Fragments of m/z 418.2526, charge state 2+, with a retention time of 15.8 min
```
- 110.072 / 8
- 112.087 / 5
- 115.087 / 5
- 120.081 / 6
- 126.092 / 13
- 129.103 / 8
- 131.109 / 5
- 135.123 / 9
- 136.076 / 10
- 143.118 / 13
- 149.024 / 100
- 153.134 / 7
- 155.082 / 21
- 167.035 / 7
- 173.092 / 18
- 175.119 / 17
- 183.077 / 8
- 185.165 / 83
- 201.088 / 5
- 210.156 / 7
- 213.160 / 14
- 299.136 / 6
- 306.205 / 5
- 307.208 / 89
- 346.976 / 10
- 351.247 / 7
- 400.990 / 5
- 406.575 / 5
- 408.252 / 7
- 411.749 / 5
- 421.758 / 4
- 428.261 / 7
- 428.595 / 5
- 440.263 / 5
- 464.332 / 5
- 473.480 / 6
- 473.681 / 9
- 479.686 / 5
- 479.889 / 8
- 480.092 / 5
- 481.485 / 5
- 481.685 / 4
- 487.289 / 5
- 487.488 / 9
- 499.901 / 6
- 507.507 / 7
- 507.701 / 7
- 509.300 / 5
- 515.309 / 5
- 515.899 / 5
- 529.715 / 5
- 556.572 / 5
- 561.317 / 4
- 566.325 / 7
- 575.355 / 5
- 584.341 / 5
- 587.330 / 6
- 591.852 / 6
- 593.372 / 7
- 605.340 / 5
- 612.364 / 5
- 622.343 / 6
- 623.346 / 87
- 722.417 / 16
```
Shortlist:
- LVGGTTPGK[Label:13C(6)] | almost certain
Formula: C30[13C]6H64N10O12 | Calculated monoisotopic mass: 834.4906 Da | Intensity explained: 45% | From protein: Succinate--CoA ligase [ADP/GDP-forming] subunit alpha, mitochondrial (Suclg1, Q9WUM5) | Location: 82-90 | Species: Mus musculus | Observed mass: 834.491 Da | Order taken from the database: none
Explained peaks:
```
- 110.072 / 8 [n/a]
- 112.087 / 5 [n/a]
- 115.087 / 5 [n/a]
- 120.081 / 6 [n/a]
- 126.092 / 13 [n/a]
- 129.103 / 8 [n/a]
- 131.109 / 5 [n/a]
- 135.123 / 9 [y1-H2O]
- 136.076 / 10 [n/a]
- 143.118 / 13 [n/a]
- 149.024 / 100 [n/a]
- 153.134 / 7 [y1]
- 155.082 / 21 [int PG]
- 167.035 / 7 [n/a]
- 173.092 / 18 [n/a]
- 175.119 / 17 [n/a]
- 183.077 / 8 [n/a]
- 185.165 / 83 [a2]
- 201.088 / 5 [n/a]
- 210.156 / 7 [y2]
- 213.160 / 14 [b2]
- 299.136 / 6 [n/a]
- 306.205 / 5 [n/a]
- 307.208 / 89 [y3]
- 346.976 / 10 [n/a]
- 351.247 / 7 [n/a]
- 400.990 / 5 [n/a]
- 406.575 / 5 [n/a]
- 408.252 / 7 [y4]
- 411.749 / 5 [n/a]
- 421.758 / 4 [n/a]
- 428.261 / 7 [n/a]
- 428.595 / 5 [n/a]
- 440.263 / 5 [n/a]
- 464.332 / 5 [n/a]
- 473.480 / 6 [n/a]
- 473.681 / 9 [n/a]
- 479.686 / 5 [n/a]
- 479.889 / 8 [n/a]
- 480.092 / 5 [n/a]
- 481.485 / 5 [n/a]
- 481.685 / 4 [n/a]
- 487.289 / 5 [n/a]
- 487.488 / 9 [n/a]
- 499.901 / 6 [n/a]
- 507.507 / 7 [n/a]
- 507.701 / 7 [n/a]
- 509.300 / 5 [y5]
- 515.309 / 5 [n/a]
- 515.899 / 5 [n/a]
- 529.715 / 5 [n/a]
- 556.572 / 5 [n/a]
- 561.317 / 4 [n/a]
- 566.325 / 7 [y6]
- 575.355 / 5 [n/a]
- 584.341 / 5 [n/a]
- 587.330 / 6 [n/a]
- 591.852 / 6 [n/a]
- 593.372 / 7 [n/a]
- 605.340 / 5 [y7-H2O]
- 612.364 / 5 [n/a]
- 622.343 / 6 [n/a]
- 623.346 / 87 [y7]
- 722.417 / 16 [y8]
```

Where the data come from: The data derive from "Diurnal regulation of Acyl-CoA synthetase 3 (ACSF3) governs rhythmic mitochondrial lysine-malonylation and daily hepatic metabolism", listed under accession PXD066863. This one is from Mus musculus. Sample conditions: material: liver; genotype: Acsf3 knockdown (sh-Acsf3); time: 21 hour; extract: anti-malonyl-lysine antibody enrichment; spike-in: heavy SILAC liver reference mix. Protein digestion was performed with trypsin. Mass spectrometer Orbitrap Exploris 480, fragmentation HCD.